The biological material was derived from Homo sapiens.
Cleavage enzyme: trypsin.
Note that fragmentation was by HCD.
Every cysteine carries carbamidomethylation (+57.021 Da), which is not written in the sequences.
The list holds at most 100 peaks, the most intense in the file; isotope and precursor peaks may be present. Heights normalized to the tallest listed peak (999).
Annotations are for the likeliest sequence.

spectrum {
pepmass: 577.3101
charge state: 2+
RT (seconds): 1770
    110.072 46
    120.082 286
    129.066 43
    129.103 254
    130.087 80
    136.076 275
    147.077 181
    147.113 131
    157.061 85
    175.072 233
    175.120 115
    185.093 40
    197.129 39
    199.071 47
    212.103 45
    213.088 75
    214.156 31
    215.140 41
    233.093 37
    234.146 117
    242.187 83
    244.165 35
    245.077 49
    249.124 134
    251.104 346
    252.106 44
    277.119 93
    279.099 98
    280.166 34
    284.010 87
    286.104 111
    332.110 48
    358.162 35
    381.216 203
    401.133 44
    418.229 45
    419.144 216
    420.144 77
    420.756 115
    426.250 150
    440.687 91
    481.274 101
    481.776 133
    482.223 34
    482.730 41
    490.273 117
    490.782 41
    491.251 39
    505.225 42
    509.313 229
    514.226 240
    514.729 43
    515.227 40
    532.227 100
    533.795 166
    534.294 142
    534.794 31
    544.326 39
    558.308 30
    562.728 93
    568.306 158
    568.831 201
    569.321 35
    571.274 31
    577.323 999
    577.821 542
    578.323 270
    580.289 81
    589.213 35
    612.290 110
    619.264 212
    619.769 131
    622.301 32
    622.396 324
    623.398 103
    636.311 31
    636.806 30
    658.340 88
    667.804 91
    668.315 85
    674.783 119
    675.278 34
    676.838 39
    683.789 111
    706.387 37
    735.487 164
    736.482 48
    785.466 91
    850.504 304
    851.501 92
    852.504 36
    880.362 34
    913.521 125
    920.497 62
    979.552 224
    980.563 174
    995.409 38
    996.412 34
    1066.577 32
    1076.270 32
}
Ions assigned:
imm F: 120.082
y1-H2O: 129.103
y1-NH3: 130.087
a2: 147.077
y1: 147.113
b2-H2O: 157.061
b2: 175.072
y2: 234.146
IK internal: 242.187
ED internal: 245.077
b3-H2O: 286.104
SED internal: 332.110
EDI internal: 358.162
y3: 381.216
b4-H2O: 401.133
b4: 419.144
b4 13C: 420.144
y8-H2O++: 481.274
y8++: 490.273
y4: 509.313
b5: 532.227
y9++: 533.795
y9++ 13C: 534.294
y9++ 13C2: 534.794
precursor-H2O++: 568.306
y5: 622.396
y5 13C: 623.398
y6: 735.487
y7: 850.504
y7 13C: 851.501
y7 13C2: 852.504
y8: 979.552
y8 13C: 980.563
y9: 1066.577
Peptide matches:
1. SSEDIIKFSK - very strong, 99%
Mods: none | Chemical formula: C51H84N12O18 | Explained intensity: 41% | Bonds covered: 9 of 9 | Source protein: Actin-binding LIM protein 1 (ABLIM1, O14639) | Location: 540-549 | Protein's organism: Homo sapiens | Precursor neutral mass: 1152.606 Da